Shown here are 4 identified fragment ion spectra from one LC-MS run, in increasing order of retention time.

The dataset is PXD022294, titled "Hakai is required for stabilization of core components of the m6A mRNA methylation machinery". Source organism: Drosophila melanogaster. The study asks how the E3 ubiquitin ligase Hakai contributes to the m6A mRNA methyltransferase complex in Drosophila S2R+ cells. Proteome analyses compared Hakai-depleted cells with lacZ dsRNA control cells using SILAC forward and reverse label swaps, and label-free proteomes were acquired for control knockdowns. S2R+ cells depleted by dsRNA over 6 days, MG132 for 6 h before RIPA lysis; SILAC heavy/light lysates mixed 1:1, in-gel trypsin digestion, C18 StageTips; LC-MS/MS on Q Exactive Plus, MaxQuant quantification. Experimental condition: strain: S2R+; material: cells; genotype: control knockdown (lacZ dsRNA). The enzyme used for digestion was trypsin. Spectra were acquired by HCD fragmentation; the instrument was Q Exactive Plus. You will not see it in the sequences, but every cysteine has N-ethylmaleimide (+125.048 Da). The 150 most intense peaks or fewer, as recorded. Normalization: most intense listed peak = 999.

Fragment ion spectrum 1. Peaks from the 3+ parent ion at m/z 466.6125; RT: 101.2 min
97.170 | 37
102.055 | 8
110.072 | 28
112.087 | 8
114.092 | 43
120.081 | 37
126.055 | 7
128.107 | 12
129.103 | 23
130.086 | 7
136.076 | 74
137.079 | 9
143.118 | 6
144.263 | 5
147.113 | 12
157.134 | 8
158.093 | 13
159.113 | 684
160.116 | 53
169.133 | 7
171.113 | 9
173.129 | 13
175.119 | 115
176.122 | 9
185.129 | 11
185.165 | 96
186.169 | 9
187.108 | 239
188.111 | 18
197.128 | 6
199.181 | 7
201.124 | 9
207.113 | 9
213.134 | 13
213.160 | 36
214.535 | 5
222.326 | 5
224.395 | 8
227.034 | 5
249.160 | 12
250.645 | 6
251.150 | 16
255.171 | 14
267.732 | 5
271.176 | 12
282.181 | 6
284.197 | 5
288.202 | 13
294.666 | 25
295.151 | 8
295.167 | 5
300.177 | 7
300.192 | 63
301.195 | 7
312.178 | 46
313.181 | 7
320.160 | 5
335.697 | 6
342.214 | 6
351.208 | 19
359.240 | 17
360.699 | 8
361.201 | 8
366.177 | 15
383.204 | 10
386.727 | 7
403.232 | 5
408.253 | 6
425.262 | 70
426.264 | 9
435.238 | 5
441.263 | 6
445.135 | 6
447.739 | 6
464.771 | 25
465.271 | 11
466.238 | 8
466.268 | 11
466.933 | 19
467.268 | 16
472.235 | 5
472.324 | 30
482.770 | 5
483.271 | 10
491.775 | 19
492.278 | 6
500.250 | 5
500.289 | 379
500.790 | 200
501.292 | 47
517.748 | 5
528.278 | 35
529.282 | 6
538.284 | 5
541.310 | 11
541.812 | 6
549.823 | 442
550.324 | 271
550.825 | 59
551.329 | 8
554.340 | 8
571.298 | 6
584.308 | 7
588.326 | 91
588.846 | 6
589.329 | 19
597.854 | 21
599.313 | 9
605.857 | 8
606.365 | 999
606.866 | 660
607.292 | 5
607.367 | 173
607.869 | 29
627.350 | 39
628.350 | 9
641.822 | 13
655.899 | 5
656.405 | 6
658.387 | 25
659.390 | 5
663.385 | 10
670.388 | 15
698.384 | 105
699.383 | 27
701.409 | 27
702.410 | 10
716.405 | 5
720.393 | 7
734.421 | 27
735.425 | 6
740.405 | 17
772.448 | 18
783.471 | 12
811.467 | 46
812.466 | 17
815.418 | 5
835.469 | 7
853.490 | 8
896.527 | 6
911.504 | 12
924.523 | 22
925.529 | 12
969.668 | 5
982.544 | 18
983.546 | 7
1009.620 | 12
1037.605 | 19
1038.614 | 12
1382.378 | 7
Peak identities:
* 175.119 = y1
* 288.202 = y2
* 359.240 = y3
* 472.324 = y4
* 658.387 = y6
* 464.771 = y8++
* 500.289 = y9++
* 549.823 = y10++
* 606.365 = y11++
* 655.899 = y12++
* 187.108 = b2
* 300.192 = b3
* 158.093 = y1-NH3
* 271.176 = y2-NH3
* 342.214 = y3-NH3
* 911.504 = y8-NH3
* 982.544 = y9-NH3
* 491.775 = y9-NH3++
* 541.310 = y10-NH3++
* 597.854 = y11-NH3++
* 282.181 = b3-H2O
* 159.113 = a2
* 143.118 = int VA-CO
* 157.134 = int IA-CO
* 171.113 = int VA
* 185.129 = int IA
* 185.165 = int VL-CO
* 213.160 = int VL
* 284.197 = int LVA
* 102.055 = imm(E)
* 112.087 = imm(R-NH3)
* 160.116 = a2 isotope
* 176.122 = y1 isotope
* 186.169 = int VL-CO isotope
* 188.111 = b2 isotope
* 301.195 = b3 isotope
* 465.271 = y8++ isotope
* 492.278 = y9-NH3++ isotope
* 500.790 = y9++ isotope
* 501.292 = y9++ 2nd isotope
* 541.812 = y10-NH3++ isotope
* 550.324 = y10++ isotope
* 550.825 = y10++ 2nd isotope
* 551.329 = y10++ 3rd isotope
* 606.866 = y11++ isotope
* 607.367 = y11++ 2nd isotope
* 607.869 = y11++ 3rd isotope
* 656.405 = y12++ isotope
* 659.390 = y6 isotope
* 983.546 = y9-NH3 isotope
Best candidate: SVLVANRGEIAIR
Probability correct: 0.99
Next best: none
Protein match: Pyruvate carboxylase (Pcb, Q0E9E2)
Likely co-fragmented peptide: LREEVALYLHR/3 at m/z 466.93, with y2 312.178, y3 425.262, b4 528.278, y4 588.326, b5 627.350, b6 698.384, y5 701.409, y6 772.448, b7 811.467

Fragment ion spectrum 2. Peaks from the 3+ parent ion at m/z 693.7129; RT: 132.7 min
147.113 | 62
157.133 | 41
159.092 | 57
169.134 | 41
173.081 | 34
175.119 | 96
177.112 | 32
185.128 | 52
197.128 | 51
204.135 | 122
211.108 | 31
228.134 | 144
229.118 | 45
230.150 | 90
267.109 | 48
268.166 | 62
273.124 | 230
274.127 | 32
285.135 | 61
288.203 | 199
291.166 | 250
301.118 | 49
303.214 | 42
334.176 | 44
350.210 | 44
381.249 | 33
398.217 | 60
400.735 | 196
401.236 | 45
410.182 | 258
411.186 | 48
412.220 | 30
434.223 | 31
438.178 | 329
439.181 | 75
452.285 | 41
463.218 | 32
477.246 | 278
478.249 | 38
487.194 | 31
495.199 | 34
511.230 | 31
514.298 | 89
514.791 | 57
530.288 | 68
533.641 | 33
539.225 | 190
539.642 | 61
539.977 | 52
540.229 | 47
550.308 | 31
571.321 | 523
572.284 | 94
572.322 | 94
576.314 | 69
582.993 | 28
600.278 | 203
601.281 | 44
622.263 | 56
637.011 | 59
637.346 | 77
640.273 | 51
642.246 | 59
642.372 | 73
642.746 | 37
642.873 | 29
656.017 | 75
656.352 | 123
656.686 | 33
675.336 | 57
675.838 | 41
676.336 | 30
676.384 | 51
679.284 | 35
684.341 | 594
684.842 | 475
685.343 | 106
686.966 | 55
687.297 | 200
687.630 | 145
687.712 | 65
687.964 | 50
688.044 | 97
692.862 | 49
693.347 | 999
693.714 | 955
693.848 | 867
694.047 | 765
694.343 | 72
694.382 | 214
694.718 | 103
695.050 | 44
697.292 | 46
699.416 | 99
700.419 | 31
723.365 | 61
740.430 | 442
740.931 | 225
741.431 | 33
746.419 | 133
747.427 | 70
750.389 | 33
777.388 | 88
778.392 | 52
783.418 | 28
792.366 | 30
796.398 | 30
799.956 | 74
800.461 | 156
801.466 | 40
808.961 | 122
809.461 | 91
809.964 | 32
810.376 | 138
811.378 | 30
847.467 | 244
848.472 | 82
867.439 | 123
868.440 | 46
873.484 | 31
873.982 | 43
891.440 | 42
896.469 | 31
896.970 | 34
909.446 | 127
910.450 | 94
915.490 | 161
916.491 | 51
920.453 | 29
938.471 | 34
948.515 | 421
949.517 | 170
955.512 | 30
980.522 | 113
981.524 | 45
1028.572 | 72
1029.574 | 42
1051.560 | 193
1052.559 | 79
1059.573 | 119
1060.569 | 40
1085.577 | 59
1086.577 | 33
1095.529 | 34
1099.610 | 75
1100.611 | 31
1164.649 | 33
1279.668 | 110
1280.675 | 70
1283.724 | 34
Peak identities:
* 175.119 = y1
* 288.203 = y2
* 514.298 = y4
* 571.321 = y5
* 699.416 = y6
* 350.210 = y6++
* 800.461 = y7
* 400.735 = y7++
* 915.490 = y8
* 1028.572 = y9
* 514.791 = y9++
* 1099.610 = y10
* 550.308 = y10++
* 1283.724 = y12
* 642.372 = y12++
* 740.430 = y14++
* 808.961 = y15++
* 873.484 = y16++
* 637.011 = y17+++
* 656.017 = y18+++
* 334.176 = b3
* 463.218 = b4
* 600.278 = b5
* 796.398 = b7
* 867.439 = b8
* 434.223 = b8++
* 980.522 = b9
* 1051.560 = b10
* 1164.649 = b11
* 1279.668 = b12
* 783.418 = b15++
* 896.469 = b17++
* 799.956 = y15-H2O++
* 572.284 = a5
* 687.712 = precursor-H2O+++
* 688.044 = precursor-NH3+++
* 693.714 = precursor+++
* 268.166 = int PVA
* 381.249 = int PVAI
* 412.220 = int KGPE
* 452.285 = int PVAIA
* 487.194 = int GYEH
* 401.236 = y7++ isotope
* 572.322 = y5 isotope
* 601.281 = b5 isotope
* 637.346 = y17+++ isotope
* 642.873 = y12++ isotope
* 656.352 = y18+++ isotope
* 656.686 = y18+++ 2nd isotope
* 694.047 = precursor+++ isotope
* 694.382 = precursor+++ 2nd isotope
* 694.718 = precursor+++ 3rd isotope
* 700.419 = y6 isotope
* 740.931 = y14++ isotope
* 741.431 = y14++ 2nd isotope
* 801.466 = y7 isotope
* 809.461 = y15++ isotope
* 809.964 = y15++ 2nd isotope
* 868.440 = b8 isotope
* 873.982 = y16++ isotope
* 896.970 = b17++ isotope
* 916.491 = y8 isotope
* 981.524 = b9 isotope
* 1029.574 = y9 isotope
* 1052.559 = b10 isotope
* 1100.611 = y10 isotope
* 1280.675 = b12 isotope
Best candidate: LGYEHPVAIALDTKGPEIR
Probability correct: 0.99
Next best: none
Protein match: Pyruvate kinase (Pyk, O62619)

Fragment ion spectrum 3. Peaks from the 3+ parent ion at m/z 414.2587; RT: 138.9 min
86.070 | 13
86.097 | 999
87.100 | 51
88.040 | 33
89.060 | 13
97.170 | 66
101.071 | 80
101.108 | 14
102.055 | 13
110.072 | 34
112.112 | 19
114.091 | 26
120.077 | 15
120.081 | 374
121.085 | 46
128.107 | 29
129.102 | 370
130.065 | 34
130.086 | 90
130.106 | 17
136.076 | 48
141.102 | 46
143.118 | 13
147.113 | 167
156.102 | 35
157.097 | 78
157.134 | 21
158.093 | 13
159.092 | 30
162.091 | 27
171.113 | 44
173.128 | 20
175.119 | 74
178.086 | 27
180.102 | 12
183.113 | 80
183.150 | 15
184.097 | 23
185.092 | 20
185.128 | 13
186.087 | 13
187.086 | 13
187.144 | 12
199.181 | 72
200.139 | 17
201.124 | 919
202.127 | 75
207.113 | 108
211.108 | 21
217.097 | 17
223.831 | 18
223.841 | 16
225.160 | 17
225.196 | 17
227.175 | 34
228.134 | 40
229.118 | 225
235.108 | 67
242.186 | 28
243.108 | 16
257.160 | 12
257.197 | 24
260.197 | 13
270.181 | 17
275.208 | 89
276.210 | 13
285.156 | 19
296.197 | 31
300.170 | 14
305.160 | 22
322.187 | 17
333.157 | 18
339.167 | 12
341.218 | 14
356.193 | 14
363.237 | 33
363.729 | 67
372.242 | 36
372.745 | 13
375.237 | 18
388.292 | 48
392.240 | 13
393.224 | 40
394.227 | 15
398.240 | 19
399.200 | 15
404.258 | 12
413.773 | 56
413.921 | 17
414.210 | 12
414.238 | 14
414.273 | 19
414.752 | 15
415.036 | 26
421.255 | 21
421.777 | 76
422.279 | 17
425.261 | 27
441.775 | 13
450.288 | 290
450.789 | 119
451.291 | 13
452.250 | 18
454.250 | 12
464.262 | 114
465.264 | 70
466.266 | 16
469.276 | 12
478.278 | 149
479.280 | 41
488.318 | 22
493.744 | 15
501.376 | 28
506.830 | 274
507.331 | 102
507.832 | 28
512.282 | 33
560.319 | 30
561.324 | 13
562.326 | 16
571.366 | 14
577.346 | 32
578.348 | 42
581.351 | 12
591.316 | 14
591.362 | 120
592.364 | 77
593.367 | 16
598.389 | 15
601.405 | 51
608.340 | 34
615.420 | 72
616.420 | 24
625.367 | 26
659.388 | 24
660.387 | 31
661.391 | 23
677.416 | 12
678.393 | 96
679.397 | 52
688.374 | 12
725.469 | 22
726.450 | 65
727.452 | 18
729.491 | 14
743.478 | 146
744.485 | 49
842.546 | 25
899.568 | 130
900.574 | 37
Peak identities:
* 147.113 = y1
* 275.208 = y2
* 388.292 = y3
* 501.376 = y4
* 615.420 = y5
* 743.478 = y6
* 372.242 = y6++
* 842.546 = y7
* 421.777 = y7++
* 899.568 = y8
* 450.288 = y8++
* 506.830 = y9++
* 229.118 = b2
* 129.102 = y1-H2O
* 130.086 = y1-NH3
* 257.197 = y2-H2O
* 598.389 = y5-NH3
* 726.450 = y6-NH3
* 363.729 = y6-NH3++
* 441.775 = y8-NH3++
* 211.108 = b2-H2O
* 608.340 = b6-H2O
* 88.040 = a1
* 201.124 = a2
* 143.118 = int IG-CO
* 157.097 = int GV
* 171.113 = int IG
* 199.181 = int LI-CO
* 200.139 = int VQ-CO
* 227.175 = int LI
* 228.134 = int VQ
* 242.186 = int IK
* 243.108 = int QN
* 270.181 = int IGV
* 285.156 = int GVQ
* 341.218 = int NLI
* 356.193 = int QNL
* 398.240 = int IGVQ
* 399.200 = int GVQN
* 469.276 = int QNLI
* 86.097 = imm(L/I)
* 101.071 = imm(Q)
* 101.108 = imm(K)
* 87.100 = imm(L/I) isotope
* 130.106 = y1-H2O isotope
* 202.127 = a2 isotope
* 276.210 = y2 isotope
* 372.745 = y6++ isotope
* 422.279 = y7++ isotope
* 450.789 = y8++ isotope
* 451.291 = y8++ 2nd isotope
* 507.331 = y9++ isotope
* 507.832 = y9++ 2nd isotope
* 616.420 = y5 isotope
* 727.452 = y6-NH3 isotope
* 744.485 = y6 isotope
* 900.574 = y8 isotope
Best candidate: DLIGVQNLIKK
Probability correct: 0.99
Next best: none
Protein match: Spectrin alpha chain (alpha-Spec, P13395)

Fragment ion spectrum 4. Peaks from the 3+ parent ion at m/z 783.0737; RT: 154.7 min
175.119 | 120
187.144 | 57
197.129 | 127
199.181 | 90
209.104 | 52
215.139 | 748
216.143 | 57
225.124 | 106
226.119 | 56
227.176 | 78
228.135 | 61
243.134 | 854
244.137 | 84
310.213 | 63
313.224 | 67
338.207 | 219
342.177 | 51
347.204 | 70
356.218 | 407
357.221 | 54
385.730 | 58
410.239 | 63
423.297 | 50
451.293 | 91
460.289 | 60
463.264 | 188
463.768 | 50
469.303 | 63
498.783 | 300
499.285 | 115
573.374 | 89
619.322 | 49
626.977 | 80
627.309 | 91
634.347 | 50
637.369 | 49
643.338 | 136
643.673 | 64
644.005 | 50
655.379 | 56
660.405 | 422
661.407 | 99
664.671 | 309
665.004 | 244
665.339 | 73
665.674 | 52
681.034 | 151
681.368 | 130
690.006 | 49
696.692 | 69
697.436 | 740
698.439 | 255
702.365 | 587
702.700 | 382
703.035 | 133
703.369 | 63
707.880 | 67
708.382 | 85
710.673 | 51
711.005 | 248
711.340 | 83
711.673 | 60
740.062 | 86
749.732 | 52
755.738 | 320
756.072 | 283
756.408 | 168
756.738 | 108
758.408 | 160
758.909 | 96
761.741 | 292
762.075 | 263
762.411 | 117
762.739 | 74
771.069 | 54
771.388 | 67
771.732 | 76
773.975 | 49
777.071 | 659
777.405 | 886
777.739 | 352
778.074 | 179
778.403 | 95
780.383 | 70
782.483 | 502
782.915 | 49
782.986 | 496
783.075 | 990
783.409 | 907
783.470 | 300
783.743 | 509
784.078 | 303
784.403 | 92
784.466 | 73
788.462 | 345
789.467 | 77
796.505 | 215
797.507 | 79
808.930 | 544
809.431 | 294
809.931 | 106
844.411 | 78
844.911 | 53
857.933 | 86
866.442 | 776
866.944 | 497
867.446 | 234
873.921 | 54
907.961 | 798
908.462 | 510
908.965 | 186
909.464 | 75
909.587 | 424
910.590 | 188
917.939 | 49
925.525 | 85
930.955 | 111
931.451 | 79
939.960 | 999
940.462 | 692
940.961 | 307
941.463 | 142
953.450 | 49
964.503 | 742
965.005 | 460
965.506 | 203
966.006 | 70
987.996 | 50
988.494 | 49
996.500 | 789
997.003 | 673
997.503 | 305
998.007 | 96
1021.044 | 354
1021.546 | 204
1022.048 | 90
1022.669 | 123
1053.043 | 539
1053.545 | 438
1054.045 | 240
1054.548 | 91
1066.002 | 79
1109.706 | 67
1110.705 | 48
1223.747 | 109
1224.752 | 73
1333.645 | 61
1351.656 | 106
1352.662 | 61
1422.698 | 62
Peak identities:
* 175.119 = y1
* 347.204 = y3
* 460.289 = y4
* 573.374 = y5
* 660.405 = y6
* 788.462 = y7
* 925.525 = y8
* 463.264 = y8++
* 498.783 = y9++
* 634.347 = y11++
* 707.880 = y12++
* 758.408 = y13++
* 808.930 = y14++
* 866.442 = y15++
* 939.960 = y16++
* 996.500 = y17++
* 664.671 = y17+++
* 1053.043 = y18++
* 702.365 = y18+++
* 740.062 = y19+++
* 243.134 = b2
* 356.218 = b3
* 469.303 = b4
* 1351.656 = b11
* 1422.698 = b12
* 780.383 = b13++
* 844.411 = b14++
* 385.730 = y7-H2O++
* 857.933 = y15-NH3++
* 907.961 = y16-CH4SO++
* 930.955 = y16-H2O++
* 964.503 = y17-CH4SO++
* 1021.044 = y18-CH4SO++
* 225.124 = b2-H2O
* 338.207 = b3-H2O
* 451.293 = b4-H2O
* 1333.645 = b11-H2O
* 215.139 = a2
* 761.741 = precursor-CH4SO+++
* 777.071 = precursor-H2O+++
* 783.075 = precursor+++
* 199.181 = int LL-CO
* 209.104 = int AH
* 227.176 = int LL
* 216.143 = a2 isotope
* 244.137 = b2 isotope
* 357.221 = b3 isotope
* 463.768 = y8++ isotope
* 499.285 = y9++ isotope
* 661.407 = y6 isotope
* 665.004 = y17+++ isotope
* 665.339 = y17+++ 2nd isotope
* 665.674 = y17+++ 3rd isotope
* 702.700 = y18+++ isotope
* 703.035 = y18+++ 2nd isotope
* 703.369 = y18+++ 3rd isotope
* 708.382 = y12++ isotope
* 758.909 = y13++ isotope
* 762.075 = precursor-CH4SO+++ isotope
* 762.411 = precursor-CH4SO+++ 2nd isotope
* 762.739 = precursor-CH4SO+++ 3rd isotope
* 777.405 = precursor-H2O+++ isotope
* 777.739 = precursor-H2O+++ 2nd isotope
* 778.074 = precursor-H2O+++ 3rd isotope
* 783.409 = precursor+++ isotope
* 783.743 = precursor+++ 2nd isotope
* 784.078 = precursor+++ 3rd isotope
* 789.467 = y7 isotope
* 809.431 = y14++ isotope
* 809.931 = y14++ 2nd isotope
* 844.911 = b14++ isotope
* 866.944 = y15++ isotope
* 867.446 = y15++ 2nd isotope
* 908.462 = y16-CH4SO++ isotope
* 908.965 = y16-CH4SO++ 2nd isotope
* 909.464 = y16-CH4SO++ 3rd isotope
* 931.451 = y16-H2O++ isotope
* 940.462 = y16++ isotope
* 940.961 = y16++ 2nd isotope
* 941.463 = y16++ 3rd isotope
* 965.005 = y17-CH4SO++ isotope
* 965.506 = y17-CH4SO++ 2nd isotope
* 966.006 = y17-CH4SO++ 3rd isotope
* 997.003 = y17++ isotope
* 997.503 = y17++ 2nd isotope
* 998.007 = y17++ 3rd isotope
* 1021.546 = y18-CH4SO++ isotope
* 1022.048 = y18-CH4SO++ 2nd isotope
* 1053.545 = y18++ isotope
* 1054.045 = y18++ 2nd isotope
* 1054.548 = y18++ 3rd isotope
* 1352.662 = b11 isotope
Best candidate: ELLLM[Oxidation]DTTFRDAHQSLLATR
Probability correct: 0.99
Next best: none
Protein match: Pyruvate carboxylase (Pcb, Q0E9E2)